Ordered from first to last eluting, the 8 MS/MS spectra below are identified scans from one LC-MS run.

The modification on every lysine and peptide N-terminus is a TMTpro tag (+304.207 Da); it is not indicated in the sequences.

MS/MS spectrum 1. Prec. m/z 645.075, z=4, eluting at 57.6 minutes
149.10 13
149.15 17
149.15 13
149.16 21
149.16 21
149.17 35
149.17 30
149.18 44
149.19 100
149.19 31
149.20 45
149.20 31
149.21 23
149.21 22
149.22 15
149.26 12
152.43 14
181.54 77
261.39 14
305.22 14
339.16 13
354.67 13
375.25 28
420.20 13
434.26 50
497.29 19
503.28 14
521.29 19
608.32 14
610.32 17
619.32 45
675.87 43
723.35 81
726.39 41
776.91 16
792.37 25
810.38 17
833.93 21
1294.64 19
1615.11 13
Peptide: ESSDSTNTTIEDEDAKAR
Est. probability: 99%
Explained peaks:
y4²⁺	375.25
y6²⁺	497.29
y8²⁺	619.32
y9²⁺	675.87
y10²⁺	726.39
y11²⁺	776.91
y12²⁺	833.93
b1	434.26
b2	521.29
b3	608.32
b4	723.35
b5	810.38
y8-H2O²⁺	610.32
b2-H2O	503.28
b5-H2O	792.37
whole tag	305.22

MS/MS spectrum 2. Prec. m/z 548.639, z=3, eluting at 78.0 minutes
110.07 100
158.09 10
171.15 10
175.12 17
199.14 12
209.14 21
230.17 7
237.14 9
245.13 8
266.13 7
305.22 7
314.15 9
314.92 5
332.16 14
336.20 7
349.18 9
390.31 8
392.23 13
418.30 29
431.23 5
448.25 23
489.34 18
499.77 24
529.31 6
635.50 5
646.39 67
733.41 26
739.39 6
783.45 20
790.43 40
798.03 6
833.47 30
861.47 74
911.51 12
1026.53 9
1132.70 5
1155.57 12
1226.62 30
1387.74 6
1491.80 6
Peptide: LAEDGAHVVVSSR
Est. probability: 99%
Explained peaks:
y1	175.12
y3	349.18
y4	448.25
y6	646.39
y7	783.45
y7²⁺	392.23
y9	911.51
y10	1026.53
y11	1155.57
y12	1226.62
b1	418.30
b2	489.34
b4	733.41
b5	790.43
b6	861.47
b7²⁺	499.77
y1-NH3	158.09
y2-NH3	245.13
y3-NH3	332.16
y4-NH3	431.23
y5-H2O	529.31
a1	390.31
a6	833.47
int(VV-CO)	171.15
int(VV)	199.14
int(HV-CO)	209.14
int(HV)	237.14
int(GAH)	266.13
int(HVV)	336.20
Imm-H	110.07
whole tag	305.22

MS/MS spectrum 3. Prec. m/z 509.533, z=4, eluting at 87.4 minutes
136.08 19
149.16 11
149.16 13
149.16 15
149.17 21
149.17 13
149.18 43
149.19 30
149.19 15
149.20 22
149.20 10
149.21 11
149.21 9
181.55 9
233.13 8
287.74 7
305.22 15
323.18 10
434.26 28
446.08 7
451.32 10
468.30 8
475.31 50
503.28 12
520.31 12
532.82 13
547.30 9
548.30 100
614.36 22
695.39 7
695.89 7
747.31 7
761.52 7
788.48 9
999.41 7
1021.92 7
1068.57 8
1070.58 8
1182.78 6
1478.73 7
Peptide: ENPYYDSRVVGK
Est. probability: 99%
Explained peaks:
y1	451.32
y6²⁺	475.31
y7²⁺	532.82
y8²⁺	614.36
y9²⁺	695.89
b1	434.26
b2	548.30
a2	520.31
Imm-Y	136.08
whole tag	305.22

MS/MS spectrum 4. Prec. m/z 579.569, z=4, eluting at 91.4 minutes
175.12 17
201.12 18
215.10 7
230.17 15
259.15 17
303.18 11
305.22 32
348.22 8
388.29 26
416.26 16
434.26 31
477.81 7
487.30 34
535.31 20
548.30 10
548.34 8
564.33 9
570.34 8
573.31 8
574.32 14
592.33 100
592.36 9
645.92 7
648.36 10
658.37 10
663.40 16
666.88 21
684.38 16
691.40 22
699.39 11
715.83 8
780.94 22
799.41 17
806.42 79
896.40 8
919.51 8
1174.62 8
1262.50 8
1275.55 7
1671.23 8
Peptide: ETGVDLTKDNM(ox)ALQR
Est. probability: 99%
Explained peaks:
y1	175.12
y2	303.18
y3	416.26
y4	487.30
y8²⁺	648.36
b1	434.26
b2	535.31
b3	592.33
b4	691.40
b5	806.42
b6	919.51
y5-CH4SO	570.34
y6-CH4SO	684.38
y7-CH4SO	799.41
b3-H2O	574.32
a3	564.33
a4	663.40
int(VD)	215.10
int(KD)	548.34
whole tag	305.22

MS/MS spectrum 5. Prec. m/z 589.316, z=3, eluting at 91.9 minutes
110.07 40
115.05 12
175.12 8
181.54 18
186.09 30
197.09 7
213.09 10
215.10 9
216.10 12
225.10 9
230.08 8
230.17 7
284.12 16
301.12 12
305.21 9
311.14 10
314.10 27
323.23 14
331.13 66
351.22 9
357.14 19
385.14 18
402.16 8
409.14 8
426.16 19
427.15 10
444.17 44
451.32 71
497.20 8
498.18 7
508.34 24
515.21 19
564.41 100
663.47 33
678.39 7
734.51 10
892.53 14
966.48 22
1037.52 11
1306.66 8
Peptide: HSSLAGCQIINYR
Est. probability: 90%
Explained peaks:
y1	175.12
y5	678.39
y8	966.48
y9	1037.52
y12-H2O	1306.66
Imm-H	110.07
whole tag	305.21

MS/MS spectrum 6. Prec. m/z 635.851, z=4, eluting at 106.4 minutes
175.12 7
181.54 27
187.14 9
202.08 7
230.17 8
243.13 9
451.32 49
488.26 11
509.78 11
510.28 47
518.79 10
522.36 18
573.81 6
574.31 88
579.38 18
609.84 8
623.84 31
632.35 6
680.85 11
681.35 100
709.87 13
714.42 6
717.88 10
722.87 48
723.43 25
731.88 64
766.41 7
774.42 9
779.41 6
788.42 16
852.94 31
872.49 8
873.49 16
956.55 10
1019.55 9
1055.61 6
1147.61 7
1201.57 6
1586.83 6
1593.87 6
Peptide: RIEGSGDQVDTLELSGGAK
Est. probability: 99%
Explained peaks:
y1	451.32
y2	522.36
y3	579.38
y5	723.43
b7	1019.55
b7²⁺	510.28
b8	1147.61
b8²⁺	574.31
b9²⁺	623.84
b10²⁺	681.35
b11²⁺	731.88
b12²⁺	788.42
b13²⁺	852.94
b11-H2O²⁺	722.87
b12-H2O²⁺	779.41
int(GSG)	202.08
int(IE)	243.13

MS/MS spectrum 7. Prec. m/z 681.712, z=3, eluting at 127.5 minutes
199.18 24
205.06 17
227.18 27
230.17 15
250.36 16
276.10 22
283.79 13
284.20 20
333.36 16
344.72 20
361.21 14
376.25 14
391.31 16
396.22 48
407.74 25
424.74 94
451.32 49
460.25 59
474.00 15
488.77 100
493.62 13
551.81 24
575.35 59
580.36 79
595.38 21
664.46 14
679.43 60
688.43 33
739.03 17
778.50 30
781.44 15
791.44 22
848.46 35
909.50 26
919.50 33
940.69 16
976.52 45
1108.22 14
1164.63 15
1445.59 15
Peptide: AAQLCGAGM(ox)AAVVEK
Est. probability: 99%
Explained peaks:
y1	451.32
y2	580.36
y3	679.43
y4	778.50
b1	376.25
b3	575.35
b4	688.43
b5	791.44
b6	848.46
b7	919.50
b8	976.52
int(AGM(ox))	276.10

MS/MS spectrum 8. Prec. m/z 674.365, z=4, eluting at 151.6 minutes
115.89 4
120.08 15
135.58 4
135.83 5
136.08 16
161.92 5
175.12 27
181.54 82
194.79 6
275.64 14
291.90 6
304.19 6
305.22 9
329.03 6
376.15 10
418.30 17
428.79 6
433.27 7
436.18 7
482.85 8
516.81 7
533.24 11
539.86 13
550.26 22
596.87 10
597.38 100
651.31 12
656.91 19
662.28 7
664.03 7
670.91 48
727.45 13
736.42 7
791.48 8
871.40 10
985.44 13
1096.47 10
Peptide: LIKDDFLQQNGYTPYDR
Est. probability: 99%
Explained peaks:
y1	175.12
y4	550.26
y4²⁺	275.64
y5	651.31
y7	871.40
y8	985.44
b1	418.30
b4²⁺	539.86
b5²⁺	597.38
b6²⁺	670.91
b7²⁺	727.45
b8²⁺	791.48
y3-NH3	436.18
y4-NH3	533.24
y9-NH3	1096.47
int(PYD)	376.15
Imm-F	120.08
Imm-Y	136.08
whole tag	305.22

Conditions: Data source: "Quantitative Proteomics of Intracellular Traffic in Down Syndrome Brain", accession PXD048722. Species: Mus musculus. The study asks whether chronic fluoxetine treatment in young adulthood changes the synaptic proteome of the cerebral cortex in the Ts65Dn Down syndrome mouse model compared with euploid littermates. Male trisomic and euploid mice received fluoxetine or water from 28 to 88 days of age (4 per group), and synaptic fractions were compared by multiplexed quantitative proteomics. Conditions of this sample: strain: Ts65Dn x B6C3F1 offspring; material: cerebral cortex synaptic fraction; extract: Triton-insoluble synaptic fraction. Proteins were cut into peptides with trypsin. Analysis was carried out on Orbitrap Fusion.